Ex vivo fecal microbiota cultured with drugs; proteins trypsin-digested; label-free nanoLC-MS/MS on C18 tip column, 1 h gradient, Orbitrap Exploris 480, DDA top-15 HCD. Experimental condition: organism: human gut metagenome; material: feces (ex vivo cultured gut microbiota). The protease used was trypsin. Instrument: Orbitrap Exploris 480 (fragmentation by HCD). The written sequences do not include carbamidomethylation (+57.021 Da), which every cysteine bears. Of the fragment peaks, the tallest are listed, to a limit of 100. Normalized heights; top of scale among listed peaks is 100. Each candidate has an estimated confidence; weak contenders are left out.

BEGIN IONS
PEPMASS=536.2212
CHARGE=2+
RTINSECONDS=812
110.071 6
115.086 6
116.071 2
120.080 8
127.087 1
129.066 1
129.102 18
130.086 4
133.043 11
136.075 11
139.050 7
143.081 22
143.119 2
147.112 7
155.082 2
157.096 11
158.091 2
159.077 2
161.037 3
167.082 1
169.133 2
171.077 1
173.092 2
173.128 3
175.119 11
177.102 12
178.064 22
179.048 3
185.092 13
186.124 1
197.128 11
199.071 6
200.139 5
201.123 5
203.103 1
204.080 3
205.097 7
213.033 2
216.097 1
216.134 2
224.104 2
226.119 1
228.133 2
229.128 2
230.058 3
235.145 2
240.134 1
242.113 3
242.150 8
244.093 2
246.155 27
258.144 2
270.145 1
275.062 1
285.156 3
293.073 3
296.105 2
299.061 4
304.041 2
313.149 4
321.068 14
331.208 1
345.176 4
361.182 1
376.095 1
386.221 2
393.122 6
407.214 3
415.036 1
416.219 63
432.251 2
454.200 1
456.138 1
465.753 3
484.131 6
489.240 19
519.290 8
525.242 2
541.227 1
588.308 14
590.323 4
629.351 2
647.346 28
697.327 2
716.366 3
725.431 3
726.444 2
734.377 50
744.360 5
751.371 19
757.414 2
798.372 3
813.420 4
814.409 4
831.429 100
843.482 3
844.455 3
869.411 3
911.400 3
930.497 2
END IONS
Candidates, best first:
1. CCYVGADAR (high, 99%)
PTMs: only the fixed ones
Molecular formula: C42H66N14O15S2
Matched intensity: 21%
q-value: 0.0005
Neutral mass: 1070.428 Da
Fragment assignments: a1 at 133.043, Y immonium at 136.075, y1-NH3 at 158.091, y1 at 175.119, int VGA at 228.133, y2-NH3 at 229.128, int GAD at 244.093, y2 at 246.155, a2 at 293.073, b2 at 321.068, y3 at 361.182, a3 at 456.138, b3 at 484.131, y5 at 489.240, y6 at 588.308, y7 at 751.371, y8 at 911.400